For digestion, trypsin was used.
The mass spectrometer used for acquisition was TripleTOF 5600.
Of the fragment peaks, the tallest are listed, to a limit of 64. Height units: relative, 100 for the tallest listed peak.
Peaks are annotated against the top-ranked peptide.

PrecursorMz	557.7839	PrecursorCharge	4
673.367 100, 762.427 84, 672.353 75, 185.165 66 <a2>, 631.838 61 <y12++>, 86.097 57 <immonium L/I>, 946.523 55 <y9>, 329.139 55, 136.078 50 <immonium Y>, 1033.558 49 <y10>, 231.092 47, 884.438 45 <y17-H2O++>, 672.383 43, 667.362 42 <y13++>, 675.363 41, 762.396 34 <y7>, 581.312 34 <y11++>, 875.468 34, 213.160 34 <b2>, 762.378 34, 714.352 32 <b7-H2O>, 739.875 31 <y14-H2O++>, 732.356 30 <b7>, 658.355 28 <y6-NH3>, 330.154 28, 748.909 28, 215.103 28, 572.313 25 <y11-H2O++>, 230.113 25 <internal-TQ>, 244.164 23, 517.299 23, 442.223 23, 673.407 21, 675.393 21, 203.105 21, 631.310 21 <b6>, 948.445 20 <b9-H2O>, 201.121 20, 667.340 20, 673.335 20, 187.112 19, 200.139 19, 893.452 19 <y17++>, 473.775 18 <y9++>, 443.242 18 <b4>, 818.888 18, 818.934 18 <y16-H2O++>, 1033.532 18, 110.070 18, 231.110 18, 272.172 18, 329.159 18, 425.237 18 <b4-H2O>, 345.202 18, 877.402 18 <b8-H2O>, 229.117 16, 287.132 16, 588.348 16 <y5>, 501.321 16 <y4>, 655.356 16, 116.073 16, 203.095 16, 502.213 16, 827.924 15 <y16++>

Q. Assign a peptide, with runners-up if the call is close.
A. LVTEMGTYATQSALSSSRPTK, near certain, 99%

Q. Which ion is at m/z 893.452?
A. The peak at m/z 893.452 is y17++: the last 17 residues (MGTYATQSALSSSRPTK), charge 2+.